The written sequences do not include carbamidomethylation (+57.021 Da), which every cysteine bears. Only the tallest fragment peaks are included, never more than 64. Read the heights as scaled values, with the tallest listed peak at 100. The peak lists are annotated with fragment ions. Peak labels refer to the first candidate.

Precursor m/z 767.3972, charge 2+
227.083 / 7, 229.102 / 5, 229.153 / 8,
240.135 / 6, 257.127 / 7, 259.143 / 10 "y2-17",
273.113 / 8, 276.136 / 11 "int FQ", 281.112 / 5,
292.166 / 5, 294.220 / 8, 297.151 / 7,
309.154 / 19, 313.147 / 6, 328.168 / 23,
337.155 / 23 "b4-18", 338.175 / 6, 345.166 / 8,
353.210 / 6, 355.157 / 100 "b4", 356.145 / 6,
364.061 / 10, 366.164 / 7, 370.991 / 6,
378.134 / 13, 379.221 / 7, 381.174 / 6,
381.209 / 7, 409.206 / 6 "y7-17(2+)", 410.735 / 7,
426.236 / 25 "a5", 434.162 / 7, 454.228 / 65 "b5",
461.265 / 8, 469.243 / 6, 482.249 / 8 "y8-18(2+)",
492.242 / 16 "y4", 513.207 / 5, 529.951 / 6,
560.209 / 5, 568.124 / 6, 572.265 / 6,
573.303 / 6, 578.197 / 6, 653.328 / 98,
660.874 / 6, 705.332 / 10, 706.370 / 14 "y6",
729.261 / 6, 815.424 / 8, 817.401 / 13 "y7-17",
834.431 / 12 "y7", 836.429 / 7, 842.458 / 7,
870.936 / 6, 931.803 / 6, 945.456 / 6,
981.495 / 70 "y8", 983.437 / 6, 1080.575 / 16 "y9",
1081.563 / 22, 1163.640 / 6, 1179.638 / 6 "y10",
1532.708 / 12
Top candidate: [-17.0265]-QGSVVVFQTIDTTR
How sure: probable
PTMs: cyclisation to pyroglutamate on the N-terminus | Theoretical neutral mass: 1532.7835 Da | Explained intensity: 46% | Cleavages seen: 6 of 13 | Protein: Peroxisomal hydratase-dehydrogenase-epimerase (FOX2, Q02207) | Taxon: Saccharomyces cerevisiae | Stretches of unproven order: Q1-V4, T9-I10, D11-R14

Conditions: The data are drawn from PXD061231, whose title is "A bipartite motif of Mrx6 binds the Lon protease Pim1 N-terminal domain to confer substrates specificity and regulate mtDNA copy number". Sample organism: Saccharomyces cerevisiae. The sample: material: mitochondria. enzyme=trypsin. The instrument was impact II. Processing: isotope clusters collapsed and converted to charge 1; other peaks left as measured.